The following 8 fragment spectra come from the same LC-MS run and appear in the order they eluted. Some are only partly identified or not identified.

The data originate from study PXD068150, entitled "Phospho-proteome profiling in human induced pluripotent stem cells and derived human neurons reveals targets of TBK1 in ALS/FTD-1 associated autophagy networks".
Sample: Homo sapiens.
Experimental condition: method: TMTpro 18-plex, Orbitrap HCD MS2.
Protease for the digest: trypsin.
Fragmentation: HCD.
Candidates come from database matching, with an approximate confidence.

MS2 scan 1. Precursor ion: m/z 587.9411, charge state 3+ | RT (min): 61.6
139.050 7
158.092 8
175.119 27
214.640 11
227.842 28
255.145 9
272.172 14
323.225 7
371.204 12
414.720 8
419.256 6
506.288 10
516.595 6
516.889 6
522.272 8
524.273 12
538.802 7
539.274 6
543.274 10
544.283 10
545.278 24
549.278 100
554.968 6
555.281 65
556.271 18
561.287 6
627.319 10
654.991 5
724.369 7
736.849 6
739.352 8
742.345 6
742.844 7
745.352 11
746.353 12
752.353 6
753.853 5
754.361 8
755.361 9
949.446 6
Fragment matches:
m/z 175.119: y1 +R
m/z 272.172: y2 +P
m/z 214.640: y3 2+ +R
m/z 371.204: y6 2+ +PSE
m/z 414.720: y7 2+ +S
m/z 419.256: b1 +[+304.2071]-N
m/z 506.288: b2 +S
m/z 158.092: y1-NH3
m/z 255.145: y2-NH3
m/z 627.319: y5-NH3
m/z 724.369: y6-NH3
m/z 555.281: p-H3PO4 3+
Matches:
  [+304.2071]-NSS[+79.9663]SSSSPSERPR - likely, 65%
  [+304.2071]-NSSS[+79.9663]SSSPSERPR - unlikely, 10%
  [+304.2071]-NSSSSS[+79.9663]SPSERPR - unlikely, 10%
  [+304.2071]-NSSSS[+79.9663]SSPSERPR - unlikely, 5%
The peaks do not settle the modification site.
Protein: Echinoderm microtubule-associated protein-like 3 (EML3, Q32P44)

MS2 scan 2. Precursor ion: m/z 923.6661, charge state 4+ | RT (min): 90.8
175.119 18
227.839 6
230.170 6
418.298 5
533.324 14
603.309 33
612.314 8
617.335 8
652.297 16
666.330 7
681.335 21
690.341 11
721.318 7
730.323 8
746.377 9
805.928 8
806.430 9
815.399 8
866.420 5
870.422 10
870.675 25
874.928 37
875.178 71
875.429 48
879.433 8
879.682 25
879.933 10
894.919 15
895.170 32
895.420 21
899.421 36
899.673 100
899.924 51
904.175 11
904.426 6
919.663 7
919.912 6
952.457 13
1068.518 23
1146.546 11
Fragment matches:
m/z 175.119: y1 +R
m/z 617.335: y6
m/z 746.377: y7 +E
m/z 652.297: y11 2+
m/z 418.298: b1 +[+304.2071]-I
m/z 533.324: b2 +D
m/z 805.928: b9 2+
m/z 815.399: y8-H3PO4
m/z 952.457: y9-H3PO4
m/z 603.309: y11-H3PO4 2+
m/z 730.323: y13-H3PO4 2+
m/z 806.430: b9 2+ iso1
Matches:
  [+304.2071]-IDASK[+304.2071]NEEDEGHSNSS[+79.9663]PRHS[+79.9663]EAATAQR - likely, 80%

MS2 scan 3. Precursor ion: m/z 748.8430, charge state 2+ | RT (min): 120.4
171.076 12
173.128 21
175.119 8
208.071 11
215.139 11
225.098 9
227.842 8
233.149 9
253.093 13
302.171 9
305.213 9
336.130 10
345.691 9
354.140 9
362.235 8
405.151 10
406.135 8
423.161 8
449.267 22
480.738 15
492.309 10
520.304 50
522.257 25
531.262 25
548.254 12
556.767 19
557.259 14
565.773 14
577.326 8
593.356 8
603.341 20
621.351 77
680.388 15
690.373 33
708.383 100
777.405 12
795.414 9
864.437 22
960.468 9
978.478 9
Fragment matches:
m/z 233.149: y2 +LT
m/z 362.235: b1 +[+304.2071]-G
m/z 449.267: b2 +S
m/z 520.304: b3 +A
m/z 621.351: b4 +T
m/z 708.383: b5 +S
m/z 795.414: b6 +S
m/z 215.139: y2-H2O
m/z 302.171: y3-H2O
m/z 603.341: b4-H2O
m/z 690.373: b5-H2O
m/z 777.405: b6-H2O
m/z 864.437: b7-H3PO4
m/z 978.478: b8-H3PO4
m/z 492.309: a3
m/z 593.356: a4
m/z 680.388: a5
m/z 305.213: cleaved tag
Matches:
  [+304.2071]-GSATSSS[+79.9663]NTSLT - possible, 55%
  [+304.2071]-GSATSSSNTS[+79.9663]LT - unlikely, 30%
  [+304.2071]-GSATSSSNT[+79.9663]SLT - unlikely, 5%
The peaks do not settle the modification site.
Protein: Fibronectin type III and SPRY domain-containing protein 1 (FSD1, Q9BTV5)

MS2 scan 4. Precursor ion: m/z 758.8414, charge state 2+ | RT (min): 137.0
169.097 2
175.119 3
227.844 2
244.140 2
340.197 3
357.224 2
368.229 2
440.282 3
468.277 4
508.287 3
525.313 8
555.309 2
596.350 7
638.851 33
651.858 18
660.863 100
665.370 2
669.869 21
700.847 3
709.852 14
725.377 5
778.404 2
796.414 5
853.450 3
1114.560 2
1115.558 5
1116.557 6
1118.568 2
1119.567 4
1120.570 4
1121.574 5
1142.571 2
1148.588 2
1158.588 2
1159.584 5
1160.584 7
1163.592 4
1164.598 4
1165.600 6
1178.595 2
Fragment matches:
m/z 175.119: y1 +R
m/z 468.277: b1 +[+304.2071]-Y
m/z 555.309: b2 +S
m/z 244.140: y2-H3PO4
m/z 357.224: y3-H3PO4
m/z 525.313: y5-H3PO4
m/z 596.350: y6-H3PO4
m/z 725.377: b4-H3PO4
m/z 796.414: b5-H3PO4
m/z 440.282: a1
m/z 709.852: p-H3PO4 2+
Matches:
  [+304.2071]-YSTS[+79.9663]APAIS[+79.9663]R - likely, 75%
  [+304.2071]-YST[+79.9663]SAPAIS[+79.9663]R - unlikely, 20%
The peaks do not settle the modification site.
Protein: Claudin-6 (CLDN6, P56747)

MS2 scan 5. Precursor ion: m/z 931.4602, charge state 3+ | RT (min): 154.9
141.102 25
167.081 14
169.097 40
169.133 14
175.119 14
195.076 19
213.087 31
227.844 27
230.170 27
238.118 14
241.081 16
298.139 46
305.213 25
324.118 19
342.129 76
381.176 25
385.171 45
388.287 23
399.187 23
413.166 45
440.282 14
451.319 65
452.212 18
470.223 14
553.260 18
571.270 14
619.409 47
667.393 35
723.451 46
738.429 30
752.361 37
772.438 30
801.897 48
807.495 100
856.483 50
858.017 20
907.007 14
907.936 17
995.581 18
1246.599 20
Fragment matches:
m/z 451.319: y1 +K[+304.2071]
m/z 619.409: y3 +PA
m/z 772.438: y8 2+
m/z 856.483: y10 2+ +PA
m/z 907.007: y11 2+ +T
m/z 723.451: y8-H3PO4 2+
m/z 807.495: y10-H3PO4 2+
m/z 858.017: y11-H3PO4 2+
m/z 241.081: b2-H3PO4
m/z 342.129: b3-H3PO4
m/z 413.166: b4-H3PO4
m/z 141.102: int AP-CO
m/z 169.097: int AP
m/z 298.139: int PAE
m/z 399.187: int ETAP
m/z 470.223: int PAETA
m/z 571.270: int PAETAT
m/z 305.213: cleaved tag
Matches:
  [+42.0106]-S[+79.9663]ETAPAETATPAPVEK[+304.2071]S[+79.9663]PAK[+304.2071] - possible, 45%
  [+42.0106]-SET[+79.9663]APAETATPAPVEK[+304.2071]S[+79.9663]PAK[+304.2071] - unlikely, 30%
  [+42.0106]-SETAPAET[+79.9663]ATPAPVEK[+304.2071]S[+79.9663]PAK[+304.2071] - unlikely, 15%
The peaks do not settle the modification site.
Protein: Histone H1.5 (H1-5, P16401)

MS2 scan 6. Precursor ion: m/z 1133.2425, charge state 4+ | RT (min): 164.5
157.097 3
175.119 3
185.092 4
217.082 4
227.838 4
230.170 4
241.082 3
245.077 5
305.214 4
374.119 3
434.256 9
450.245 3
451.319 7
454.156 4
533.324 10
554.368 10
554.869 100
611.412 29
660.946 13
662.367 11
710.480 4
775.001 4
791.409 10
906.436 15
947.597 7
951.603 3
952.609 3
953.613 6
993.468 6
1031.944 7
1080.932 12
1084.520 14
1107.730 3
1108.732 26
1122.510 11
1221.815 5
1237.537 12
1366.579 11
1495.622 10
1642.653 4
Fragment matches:
m/z 451.319: y1 +K[+304.2071]
m/z 1108.732: y4 +PQK[+304.2071]
m/z 554.869: y4 2+
m/z 1221.815: y5 +I
m/z 611.412: y5 2+
m/z 660.946: y6 2+ +V
m/z 710.480: y7 2+ +V
m/z 775.001: y8 2+ +E
m/z 434.256: b1 +[+304.2071]-E
m/z 533.324: b2 +V
m/z 662.367: b3 +E
m/z 791.409: b4 +E
m/z 906.436: b5 +D
m/z 993.468: b6 +S
m/z 1122.510: b7 +E
m/z 1237.537: b8 +D
m/z 1366.579: b9 +E
m/z 1495.622: b10 +E
m/z 1642.653: b11 +M[+15.9949]
m/z 217.082: int SE
m/z 245.077: int ED
m/z 374.119: int EED
m/z 305.214: cleaved tag
Matches:
  [+304.2071]-EVEEDSEDEEM[+15.9949]S[+79.9663]EDEEDDS[+79.9663]SGEEVVIPQK[+304.2071]K[+304.2071] - unlikely, 35%
  [+304.2071]-EVEEDSEDEEM[+15.9949]SEDEEDDS[+79.9663]S[+79.9663]GEEVVIPQK[+304.2071]K[+304.2071] - unlikely, 35%
  [+304.2071]-EVEEDSEDEEM[+15.9949]S[+79.9663]EDEEDDSS[+79.9663]GEEVVIPQK[+304.2071]K[+304.2071] - unlikely, 30%
The peaks do not settle the modification site.
Protein: Nucleolin (NCL, P19338)

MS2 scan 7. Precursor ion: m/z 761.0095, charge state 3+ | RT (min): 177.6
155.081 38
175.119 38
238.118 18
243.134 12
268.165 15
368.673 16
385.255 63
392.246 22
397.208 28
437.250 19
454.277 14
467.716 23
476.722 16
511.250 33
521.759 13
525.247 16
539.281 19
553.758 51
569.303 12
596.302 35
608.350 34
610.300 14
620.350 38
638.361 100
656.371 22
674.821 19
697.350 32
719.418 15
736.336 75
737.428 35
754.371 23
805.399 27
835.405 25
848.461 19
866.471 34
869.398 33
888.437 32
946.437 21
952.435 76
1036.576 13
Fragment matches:
m/z 175.119: y1 +R
m/z 385.255: y3 +PL
m/z 736.336: y6 +PSS[+79.9663]
m/z 368.673: y6 2+
m/z 835.405: y7 +V
m/z 392.246: b1 +[+304.2071]-S
m/z 539.281: b2 +M[+15.9949]
m/z 596.302: b3 +G
m/z 697.350: b4 +T
m/z 754.371: b5 +G
m/z 869.398: b6 +D
m/z 454.277: y4-H3PO4
m/z 638.361: y6-H3PO4
m/z 737.428: y7-H3PO4
m/z 866.471: y8-H3PO4
m/z 946.437: y8-H2O
m/z 1036.576: y10-H3PO4
m/z 805.399: b6-CH4SO
m/z 952.435: b7-H3PO4
m/z 155.081: int PG
m/z 243.134: int LE
m/z 268.165: int PGL
m/z 397.208: int PGLE
Matches:
  [+304.2071]-SM[+15.9949]GTGDT[+79.9663]PGLEVPSS[+79.9663]PLR - confident, 98%
Elemental formula: C83[13C]7H152N22[15N]2O38P2S
Monoisotopic mass: 2280.0071 Da
Explained intensity: 67%
Protein: Zinc finger C3HC-type protein 1 (ZC3HC1, Q86WB0)

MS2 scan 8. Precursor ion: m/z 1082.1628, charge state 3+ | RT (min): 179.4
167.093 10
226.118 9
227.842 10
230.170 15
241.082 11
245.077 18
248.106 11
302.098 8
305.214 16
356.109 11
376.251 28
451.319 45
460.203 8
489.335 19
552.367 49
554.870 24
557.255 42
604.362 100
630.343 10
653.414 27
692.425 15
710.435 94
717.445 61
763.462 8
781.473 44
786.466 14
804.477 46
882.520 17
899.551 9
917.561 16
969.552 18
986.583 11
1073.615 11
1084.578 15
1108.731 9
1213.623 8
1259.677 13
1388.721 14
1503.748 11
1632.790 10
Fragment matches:
m/z 451.319: y1 +K[+304.2071]
m/z 552.367: y2 +T
m/z 653.414: y3 +T
m/z 710.435: y4 +G
m/z 781.473: y5 +A
m/z 882.520: y6 +T
m/z 969.552: y7 +S
m/z 1213.623: y9 +ED
m/z 376.251: b1 +[+304.2071]-A
m/z 489.335: b2 +L
m/z 604.362: b3 +D
m/z 717.445: b4 +I
m/z 804.477: b5 +S
m/z 917.561: b6 +L
m/z 692.425: y4-H2O
m/z 763.462: y5-H2O
m/z 786.466: b5-H2O
m/z 899.551: b6-H2O
m/z 986.583: b7-H3PO4
m/z 1073.615: b8-H3PO4
m/z 1259.677: b10-H3PO4
m/z 1388.721: b11-H3PO4
m/z 1503.748: b12-H3PO4
m/z 1632.790: b13-H3PO4
m/z 245.077: int ED
m/z 302.098: int DEG
m/z 305.214: cleaved tag
Matches:
  [+304.2071]-ALDISLS[+79.9663]SGEEDEGDEEDSTAGTTK[+304.2071] - possible, 60%
  [+304.2071]-ALDISLSS[+79.9663]GEEDEGDEEDSTAGTTK[+304.2071] - possible, 40%
The peaks do not settle the modification site.
Protein: pre-rRNA 2'-O-ribose RNA methyltransferase FTSJ3 (FTSJ3, Q8IY81)